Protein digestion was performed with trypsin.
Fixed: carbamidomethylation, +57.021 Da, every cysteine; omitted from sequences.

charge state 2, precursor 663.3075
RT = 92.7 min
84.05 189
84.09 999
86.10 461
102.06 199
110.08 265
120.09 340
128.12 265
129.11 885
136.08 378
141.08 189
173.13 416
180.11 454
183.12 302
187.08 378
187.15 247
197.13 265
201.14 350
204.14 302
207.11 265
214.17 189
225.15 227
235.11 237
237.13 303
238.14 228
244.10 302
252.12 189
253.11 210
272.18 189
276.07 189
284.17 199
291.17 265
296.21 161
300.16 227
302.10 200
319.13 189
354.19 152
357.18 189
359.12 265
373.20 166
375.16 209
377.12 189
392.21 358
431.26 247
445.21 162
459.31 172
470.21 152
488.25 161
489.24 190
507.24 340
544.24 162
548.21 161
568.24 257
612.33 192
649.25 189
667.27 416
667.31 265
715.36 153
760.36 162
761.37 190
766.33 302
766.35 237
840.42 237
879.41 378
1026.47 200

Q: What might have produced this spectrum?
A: GELM(ox)LVCDTSGK 0.99

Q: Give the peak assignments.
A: 300.16 (b3); 375.16 (y7-NH3^2); 392.21 (y4); 507.24 (y5); 649.25 (y6-H2O); 667.27 (y6); 766.33 (y7); 879.41 (y8); 1026.47 (y9)